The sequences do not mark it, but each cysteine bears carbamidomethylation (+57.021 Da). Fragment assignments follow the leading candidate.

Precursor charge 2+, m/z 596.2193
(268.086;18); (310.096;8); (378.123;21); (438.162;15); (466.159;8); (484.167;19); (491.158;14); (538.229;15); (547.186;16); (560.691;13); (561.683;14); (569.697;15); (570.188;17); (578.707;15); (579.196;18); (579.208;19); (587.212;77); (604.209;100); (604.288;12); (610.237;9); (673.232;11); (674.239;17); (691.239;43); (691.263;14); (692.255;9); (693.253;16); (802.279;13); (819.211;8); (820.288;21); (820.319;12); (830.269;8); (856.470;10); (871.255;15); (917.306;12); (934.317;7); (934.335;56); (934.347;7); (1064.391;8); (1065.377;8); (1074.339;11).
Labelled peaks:
484.167 b4-17
547.186 y3
587.212 prec-18(2+)
604.209 y4
673.232 y5-18
691.239 y5
802.279 y6-18
820.288 y6
871.255 b7-17
917.306 y7-17
934.335 y7
Ranked matches:
  QENESGY[Phospho]ER (99%)
Chemical formula: C44H67N14O23P
Calculated mass: 1190.4241 Da
Precursor error: -0.1 ppm
Matched intensity: 51%
Protein: Heterogeneous nuclear ribonucleoprotein U-like protein 1 (HNRNPUL1, Q9BUJ2)
Protein positions: 118-126
Protein's organism: Homo sapiens

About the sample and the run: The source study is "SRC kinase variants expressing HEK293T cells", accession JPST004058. Taxon: Homo sapiens. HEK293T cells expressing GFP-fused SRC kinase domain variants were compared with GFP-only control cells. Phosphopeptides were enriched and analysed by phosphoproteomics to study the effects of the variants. Experimental condition: strain: HEK293T; material: cell lysate; extract: TiO2 phosphopeptide enrichment. The protease here was trypsin.